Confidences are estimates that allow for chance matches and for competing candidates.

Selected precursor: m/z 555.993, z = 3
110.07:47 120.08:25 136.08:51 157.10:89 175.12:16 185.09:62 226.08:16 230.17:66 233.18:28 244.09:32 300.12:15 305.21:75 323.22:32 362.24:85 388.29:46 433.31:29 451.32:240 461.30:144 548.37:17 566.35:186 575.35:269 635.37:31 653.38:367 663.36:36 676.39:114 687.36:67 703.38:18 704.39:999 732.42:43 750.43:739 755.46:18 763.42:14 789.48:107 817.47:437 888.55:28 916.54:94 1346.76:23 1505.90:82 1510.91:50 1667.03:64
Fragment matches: 157.10 = PS-CO internal, 185.09 = PS internal, 226.08 = NE-H2O internal, 244.09 = NE internal, 300.12 = PSD internal, 305.21 = cleaved tag, 362.24 = b1, 433.31 = a2, 451.32 = y1, 461.30 = b2, 566.35 = y2, 575.35 = b3, 635.37 = y3-H2O, 653.38 = y3, 676.39 = a4, 687.36 = b4-NH3, 704.39 = b4, 732.42 = y4-H2O, 750.43 = y4, 789.48 = a5, 817.47 = b5, 888.55 = a6, 916.54 = b6
Best match: [+304.2071]-GVNELVPSDK[+304.2071]
Match confidence: 0.99
PTMs: a TMTpro tag on the N-terminus and a TMTpro tag on K10 | Formula: C61[13C]14H126N14[15N]4O23 | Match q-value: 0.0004

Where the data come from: The sample originates from Python bivittatus. Sample conditions: material: heart ventricle tissue; mixed: pooled feeding timepoints (TMT multiplex). Proteolysis was carried out with trypsin. The instrument was Q Exactive HF-X. Note that fragments of known charge are reported as if singly charged.